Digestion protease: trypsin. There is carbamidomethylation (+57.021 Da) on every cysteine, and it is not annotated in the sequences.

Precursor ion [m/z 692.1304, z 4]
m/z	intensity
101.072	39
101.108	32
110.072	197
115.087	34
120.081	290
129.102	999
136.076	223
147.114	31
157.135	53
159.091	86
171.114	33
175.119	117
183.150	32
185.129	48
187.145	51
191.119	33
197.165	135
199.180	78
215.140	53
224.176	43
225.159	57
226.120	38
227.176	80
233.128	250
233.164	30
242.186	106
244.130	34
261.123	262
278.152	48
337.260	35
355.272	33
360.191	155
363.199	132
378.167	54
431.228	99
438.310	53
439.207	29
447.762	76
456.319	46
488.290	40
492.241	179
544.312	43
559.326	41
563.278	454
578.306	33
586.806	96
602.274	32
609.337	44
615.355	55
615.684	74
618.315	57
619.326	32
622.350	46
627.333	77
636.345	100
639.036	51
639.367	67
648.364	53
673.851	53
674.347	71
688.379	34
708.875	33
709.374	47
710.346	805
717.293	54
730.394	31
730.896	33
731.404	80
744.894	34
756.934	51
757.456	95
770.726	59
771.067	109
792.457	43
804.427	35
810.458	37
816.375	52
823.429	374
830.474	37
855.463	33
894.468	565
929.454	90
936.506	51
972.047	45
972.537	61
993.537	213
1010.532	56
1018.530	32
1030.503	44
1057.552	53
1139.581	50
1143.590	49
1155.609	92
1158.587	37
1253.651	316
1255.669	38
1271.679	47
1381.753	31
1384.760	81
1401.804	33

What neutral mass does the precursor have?
2764.492 Da, found by subtracting 1.00728 from the m/z and multiplying the difference by 4.

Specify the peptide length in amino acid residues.
24 residues long.

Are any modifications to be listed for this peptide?
No, none.

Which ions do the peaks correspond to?
- y1 +R, 175.119
- y3 +ST, 363.199
- y4 +E, 492.241
- y5 +A, 563.278
- y6 +F, 710.346
- y7 +I, 823.429
- y8 +A, 894.468
- y9 +V, 993.537
- y11 +PY, 1253.651
- y11++, 627.333
- y12 +K, 1381.753
- y20++, 1155.609
- y20+++, 770.726
- y21+++ +T, 804.427
- b2 +KL, 242.186
- b3 +L, 355.272
- b4 +T, 456.319
- b7 +PGF, 757.456
- b8++ +H, 447.762
- b10++ +YD, 586.806
- b11 +V, 1271.679
- b11++, 636.345
- b12 +L, 1384.760
- b13++ +K, 756.934
- b17++, 972.047
- b17+++, 648.364
- y10-NH3, 1139.581
- b2-H2O, 224.176
- b2-NH3, 225.159
- b3-H2O, 337.260
- b4-H2O, 438.310
- a1, 101.108
- internal-AI-CO, 157.135
- internal-VA, 171.114
- internal-AI, 185.129
- internal-LT-CO, 187.145
- internal-LL-CO, 199.180
- internal-LT, 215.140
- internal-LL, 227.176
- internal-PY-CO, 233.128
- internal-PY, 261.123
- internal-PYV, 360.191
- internal-YDV, 378.167
- internal-PYVA, 431.228
- internal-PGFH, 439.207
- internal-PYVAI, 544.312
- internal-PGFHY, 602.274
- internal-PGFHYD, 717.293
- H immonium, 110.072
- F immonium, 120.081
- Y immonium, 136.076
- y20+++ 13C, 771.067

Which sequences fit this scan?
KLLTPGFHYDVLKPYVAIFAESTR - 99%

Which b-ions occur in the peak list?
b2, b3, b4, b7, b8, b10, b11, b12, b13 and b17.

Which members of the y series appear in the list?
y1, y3, y4, y5, y6, y7, y8, y9, y11, y12, y20 and y21.

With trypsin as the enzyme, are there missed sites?
1, after K1.